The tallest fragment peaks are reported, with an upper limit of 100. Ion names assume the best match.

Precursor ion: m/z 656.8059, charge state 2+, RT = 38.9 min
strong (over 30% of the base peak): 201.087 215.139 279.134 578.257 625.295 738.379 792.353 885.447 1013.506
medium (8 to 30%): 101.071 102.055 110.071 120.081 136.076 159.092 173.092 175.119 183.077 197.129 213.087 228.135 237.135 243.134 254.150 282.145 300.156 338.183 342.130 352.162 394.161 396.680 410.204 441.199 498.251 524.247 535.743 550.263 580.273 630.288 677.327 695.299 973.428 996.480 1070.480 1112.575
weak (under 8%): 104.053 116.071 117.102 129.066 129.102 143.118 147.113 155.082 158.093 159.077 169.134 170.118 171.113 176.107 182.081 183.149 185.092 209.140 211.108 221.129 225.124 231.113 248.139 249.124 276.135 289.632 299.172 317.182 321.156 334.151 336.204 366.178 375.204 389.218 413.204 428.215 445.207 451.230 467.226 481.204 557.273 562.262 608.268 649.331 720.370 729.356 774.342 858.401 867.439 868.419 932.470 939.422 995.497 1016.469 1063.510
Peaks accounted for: 182.081 = y1, 279.134 = y2, 394.161 = y3, 630.288 = y5, 729.356 = y6, 858.401 = y7, 973.428 = y8, 1070.480 = y9, 535.743 = y9 2+, 243.134 = b2, 225.124 = b2-H2O, 1016.469 = b9-H2O, 102.055 = a1, 215.139 = a2, 336.204 = int(VHV), 342.130 = int(PDE), 352.162 = int(HVD), 366.178 = int(EVH), 441.199 = int(PDEV), 451.230 = int(VHVD), 481.204 = int(DEVH), 578.257 = int(PDEVH), 677.327 = int(PDEVHV), 110.071 = Imm-H, 136.076 = Imm-Y
Ranking:
- EIPDEVHVDPY, probable
Molecular formula: C59H85N13O21
Calculated monoisotopic mass: 1311.5983 Da
Precursor error: -0.8 ppm
Matched intensity: 30%
Termini: one end was not made by the enzyme
Order not fixed by the main ion series: E1-I2, H7-V8

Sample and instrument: Digested with trypsin. Dissociation method: HCD.